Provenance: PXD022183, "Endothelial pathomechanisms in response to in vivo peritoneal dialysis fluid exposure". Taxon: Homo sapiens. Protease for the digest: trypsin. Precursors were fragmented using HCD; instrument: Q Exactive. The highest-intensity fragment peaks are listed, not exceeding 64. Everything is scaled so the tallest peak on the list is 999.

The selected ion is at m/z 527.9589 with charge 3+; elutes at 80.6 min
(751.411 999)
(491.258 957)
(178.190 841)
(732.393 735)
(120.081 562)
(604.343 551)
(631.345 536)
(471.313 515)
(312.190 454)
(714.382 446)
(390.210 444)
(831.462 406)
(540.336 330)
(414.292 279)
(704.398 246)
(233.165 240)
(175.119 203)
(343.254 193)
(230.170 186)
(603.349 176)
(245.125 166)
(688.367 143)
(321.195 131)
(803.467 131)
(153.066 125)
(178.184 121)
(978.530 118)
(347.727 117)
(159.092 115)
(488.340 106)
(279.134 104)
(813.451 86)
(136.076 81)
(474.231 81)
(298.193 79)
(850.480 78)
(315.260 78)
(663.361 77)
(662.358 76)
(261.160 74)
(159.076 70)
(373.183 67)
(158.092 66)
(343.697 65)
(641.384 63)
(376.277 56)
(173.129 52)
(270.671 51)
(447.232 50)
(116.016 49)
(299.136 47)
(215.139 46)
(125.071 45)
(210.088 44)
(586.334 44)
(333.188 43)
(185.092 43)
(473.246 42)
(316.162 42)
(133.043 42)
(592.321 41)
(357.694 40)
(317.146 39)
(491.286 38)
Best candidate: (tmt)-LAGC(cam)TVFITGASR
Match confidence: high, 99%
Modified residues: a TMT 6/10/11-plex tag on the N-terminus and carbamidomethylation on C4 | Chemical formula: C66[13C]4H117N18[15N]O20S | Precursor mass error: +0.1 ppm | Backbone bonds with an ion: 11 of 12 | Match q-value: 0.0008 | Source protein: Hydroxysteroid dehydrogenase-like protein 2 (HSDL2, Q6YN16) | Measured neutral mass: 1580.855 Da | Order not shown by the fragments: A11-S12
Peak annotations:
immonium F 120.08
immonium C(cam) 133.04
y1-NH3 158.09
TG internal 159.08
y1 175.12
IT internal 215.14
intact tag 230.17
FI-CO internal 233.17
y2-NH3 245.13
FI internal 261.16
a1 315.26
y3-NH3 316.16
TGAS internal 317.15
y3 333.19
b1 343.25
y4-NH3 373.18
y4 390.21
b2 414.29
b3 471.31
y5-H2O 473.25
y5-NH3 474.23
y5 491.26
y6-H2O 586.33
a4 603.35
y6 604.34
b4 631.35
a5 704.40
b5-H2O 714.38
b5 732.39
y7 751.41
a6 803.47
b6-H2O 813.45
b6 831.46
y8 850.48
b7 978.53